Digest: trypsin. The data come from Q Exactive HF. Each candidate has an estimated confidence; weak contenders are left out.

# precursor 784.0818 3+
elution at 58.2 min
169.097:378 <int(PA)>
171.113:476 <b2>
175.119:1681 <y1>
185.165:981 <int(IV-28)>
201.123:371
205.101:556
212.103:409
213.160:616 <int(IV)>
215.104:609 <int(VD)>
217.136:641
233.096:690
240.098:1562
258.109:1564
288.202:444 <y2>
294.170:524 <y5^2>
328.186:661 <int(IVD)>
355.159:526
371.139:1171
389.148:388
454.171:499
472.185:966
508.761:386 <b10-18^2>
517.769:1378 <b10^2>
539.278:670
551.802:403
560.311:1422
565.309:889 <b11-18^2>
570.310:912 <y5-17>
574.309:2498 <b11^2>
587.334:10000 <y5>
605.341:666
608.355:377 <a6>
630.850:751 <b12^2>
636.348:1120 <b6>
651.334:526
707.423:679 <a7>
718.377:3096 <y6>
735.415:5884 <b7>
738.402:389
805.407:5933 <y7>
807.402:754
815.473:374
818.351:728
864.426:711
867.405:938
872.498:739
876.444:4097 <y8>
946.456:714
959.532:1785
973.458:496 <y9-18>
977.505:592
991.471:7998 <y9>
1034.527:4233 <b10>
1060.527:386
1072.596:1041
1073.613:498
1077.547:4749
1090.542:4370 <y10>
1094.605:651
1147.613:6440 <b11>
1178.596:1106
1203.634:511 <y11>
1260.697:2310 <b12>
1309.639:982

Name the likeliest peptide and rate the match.
GITNLHVPSDIIVDASMPAMIR
Match confidence: almost certain

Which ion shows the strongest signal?
m/z 587.334, ion y5, the last 5 residues (PAMIR), charge 1+.